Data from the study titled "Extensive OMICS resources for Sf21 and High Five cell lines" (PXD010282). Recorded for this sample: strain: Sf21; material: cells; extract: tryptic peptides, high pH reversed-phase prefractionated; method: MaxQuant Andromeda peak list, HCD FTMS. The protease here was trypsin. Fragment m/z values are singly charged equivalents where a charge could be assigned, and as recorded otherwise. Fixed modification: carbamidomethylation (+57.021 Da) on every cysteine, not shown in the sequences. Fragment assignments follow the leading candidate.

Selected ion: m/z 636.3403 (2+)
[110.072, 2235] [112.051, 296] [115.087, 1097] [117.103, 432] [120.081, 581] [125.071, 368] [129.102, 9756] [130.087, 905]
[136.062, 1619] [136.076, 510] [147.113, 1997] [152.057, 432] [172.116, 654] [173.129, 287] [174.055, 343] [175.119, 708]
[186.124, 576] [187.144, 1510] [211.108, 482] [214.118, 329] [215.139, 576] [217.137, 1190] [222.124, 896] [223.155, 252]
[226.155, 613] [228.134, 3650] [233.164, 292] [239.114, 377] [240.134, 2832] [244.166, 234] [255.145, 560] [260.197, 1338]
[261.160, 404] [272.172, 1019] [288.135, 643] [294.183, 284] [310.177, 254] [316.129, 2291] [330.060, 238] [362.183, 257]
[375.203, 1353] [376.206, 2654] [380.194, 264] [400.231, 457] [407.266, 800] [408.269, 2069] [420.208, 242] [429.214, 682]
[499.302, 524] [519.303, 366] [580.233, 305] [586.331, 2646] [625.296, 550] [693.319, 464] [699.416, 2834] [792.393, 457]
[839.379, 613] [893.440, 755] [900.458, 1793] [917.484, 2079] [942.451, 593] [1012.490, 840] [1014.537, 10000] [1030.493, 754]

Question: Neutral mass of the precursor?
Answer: 1270.666 Da, found by subtracting 1.00728 from the m/z and multiplying the difference by 2.

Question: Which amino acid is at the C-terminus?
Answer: Arginine (R).

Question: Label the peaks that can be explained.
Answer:
mz,ion
175.12,y1
272.17,y2
400.23,y3
499.30,y4
586.33,y5
699.42,y6
917.48,y7
1014.54,y8
255.15,y2-NH3
900.46,y7-NH3
240.13,b2-H2O
429.21,internal-PW[+31.9898]L

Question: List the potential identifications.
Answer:
- EKPW[+31.9898]LSVQPR (0.90)